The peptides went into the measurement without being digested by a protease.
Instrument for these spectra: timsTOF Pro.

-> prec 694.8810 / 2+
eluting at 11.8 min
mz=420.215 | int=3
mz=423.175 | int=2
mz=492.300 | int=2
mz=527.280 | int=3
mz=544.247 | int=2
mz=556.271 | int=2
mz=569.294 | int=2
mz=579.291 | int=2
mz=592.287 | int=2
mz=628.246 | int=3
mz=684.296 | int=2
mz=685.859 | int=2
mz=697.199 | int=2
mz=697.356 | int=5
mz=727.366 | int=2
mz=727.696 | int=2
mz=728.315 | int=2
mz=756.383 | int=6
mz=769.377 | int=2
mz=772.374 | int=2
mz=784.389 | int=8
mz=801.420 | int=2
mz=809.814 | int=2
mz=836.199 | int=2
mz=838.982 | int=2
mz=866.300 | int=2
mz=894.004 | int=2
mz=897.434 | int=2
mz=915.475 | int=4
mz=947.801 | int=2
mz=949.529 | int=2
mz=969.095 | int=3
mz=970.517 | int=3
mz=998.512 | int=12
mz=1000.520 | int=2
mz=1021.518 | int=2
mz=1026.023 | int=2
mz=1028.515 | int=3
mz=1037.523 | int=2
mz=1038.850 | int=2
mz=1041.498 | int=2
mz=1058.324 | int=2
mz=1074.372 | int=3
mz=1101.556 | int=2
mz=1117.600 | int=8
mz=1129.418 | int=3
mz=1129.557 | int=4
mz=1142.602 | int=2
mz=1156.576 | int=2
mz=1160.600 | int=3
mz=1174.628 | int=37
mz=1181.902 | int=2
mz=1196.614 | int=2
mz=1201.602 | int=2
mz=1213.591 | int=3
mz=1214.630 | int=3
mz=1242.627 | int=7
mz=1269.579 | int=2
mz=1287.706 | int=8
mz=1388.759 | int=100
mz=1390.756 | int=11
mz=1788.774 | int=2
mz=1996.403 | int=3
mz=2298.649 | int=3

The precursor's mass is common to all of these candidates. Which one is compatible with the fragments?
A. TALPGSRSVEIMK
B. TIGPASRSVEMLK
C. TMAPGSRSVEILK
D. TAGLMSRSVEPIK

B, peptide TIGPASRSVEMLK.

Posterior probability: 0.99
Assigned peaks: 1388.759 (precursor), 1174.628 (y11), 998.512 (b10), 1287.706 (y12), 1117.600 (y10), 1242.627 (b12), 1129.557 (b11), 527.280 (b6), 556.271 (b11-H2O^2), 949.529 (y8)